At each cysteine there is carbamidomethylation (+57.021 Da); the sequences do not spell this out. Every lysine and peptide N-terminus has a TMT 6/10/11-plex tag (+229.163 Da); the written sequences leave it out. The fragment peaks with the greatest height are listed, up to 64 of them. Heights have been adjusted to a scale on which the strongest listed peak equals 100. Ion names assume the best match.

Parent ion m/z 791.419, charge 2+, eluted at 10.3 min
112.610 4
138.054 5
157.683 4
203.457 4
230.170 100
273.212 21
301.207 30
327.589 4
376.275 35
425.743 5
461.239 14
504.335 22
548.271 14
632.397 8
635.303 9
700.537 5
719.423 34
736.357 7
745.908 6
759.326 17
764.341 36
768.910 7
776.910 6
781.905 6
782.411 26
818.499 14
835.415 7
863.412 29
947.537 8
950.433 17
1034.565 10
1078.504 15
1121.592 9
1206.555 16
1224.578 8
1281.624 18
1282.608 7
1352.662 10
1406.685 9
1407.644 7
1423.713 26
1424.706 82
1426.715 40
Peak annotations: y1 +K = 376.28 | y2 +Q = 504.34 | y3 +Q = 632.40 | y4 +S = 719.42 | y5 +V = 818.50 | y6 +E = 947.54 | y7 +S = 1034.57 | y8 +S = 1121.59 | y9 +C = 1281.62 | b1 +A = 301.21 | b2 +C = 461.24 | b3 +S = 548.27 | b4 +S = 635.30 | b5 +E = 764.34 | b6 +V = 863.41 | b7 +S = 950.43 | b8 +Q = 1078.50 | b9 +Q = 1206.56 | a1 = 273.21 | a6 = 835.42 | parent-H2O++ = 782.41 | cleaved tag = 230.17
Sequence: ACSSEVSQQK, probability 99%
Modifications: only the fixed ones; Chemical formula: C59[13C]8H114N16[15N]2O23S; Theoretical neutral mass: 1580.8234 Da; Bonds covered: 9 of 9; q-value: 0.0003; Order not fixed by the main ion series: none

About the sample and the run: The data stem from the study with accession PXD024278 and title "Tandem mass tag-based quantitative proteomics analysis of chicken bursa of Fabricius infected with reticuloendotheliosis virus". In terms of species, the sample is from Gallus gallus. The sample: strain: specific-pathogen-free chicken; material: bursa of Fabricius; fraction: 8. For digestion, trypsin was used. Spectra were acquired by HCD fragmentation; the instrument was Q Exactive Plus.